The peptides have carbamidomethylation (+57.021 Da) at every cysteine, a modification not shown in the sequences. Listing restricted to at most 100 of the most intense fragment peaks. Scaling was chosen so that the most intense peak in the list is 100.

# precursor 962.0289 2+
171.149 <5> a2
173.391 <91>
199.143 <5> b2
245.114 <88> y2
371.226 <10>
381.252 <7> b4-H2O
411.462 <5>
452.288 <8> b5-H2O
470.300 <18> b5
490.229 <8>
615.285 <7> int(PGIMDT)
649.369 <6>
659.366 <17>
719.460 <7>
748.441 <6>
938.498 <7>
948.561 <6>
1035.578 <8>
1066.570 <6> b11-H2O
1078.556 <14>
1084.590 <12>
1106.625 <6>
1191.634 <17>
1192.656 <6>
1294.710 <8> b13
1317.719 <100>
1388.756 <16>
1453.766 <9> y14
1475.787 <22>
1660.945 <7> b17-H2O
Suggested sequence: VVTVAPGIMDTPLLGTLPE (very likely)
Calculated mass: 1922.0435 Da
Precursor mass error: -0.1 ppm
Bonds covered: 4 of 18
Source protein: 3-oxoacyl-[acyl-carrier-protein] reductase FabG (fabG1, A0A0D8FXX1)
Residues: 185-203
Taxon: Ferrimicrobium acidiphilum
Observed mass: 1922.043 Da
Specificity: one end was not made by the enzyme
Order taken from the database: T3-A5, P6-L13, L14-L17, P18-E19

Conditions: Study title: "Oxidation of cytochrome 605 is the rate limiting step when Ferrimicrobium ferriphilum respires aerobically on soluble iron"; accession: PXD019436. The sample is from Ferrimicrobium acidiphilum DSM 19497. Peptides were produced with trypsin as the protease. Fragment spectra were generated by HCD and measured on Orbitrap Fusion.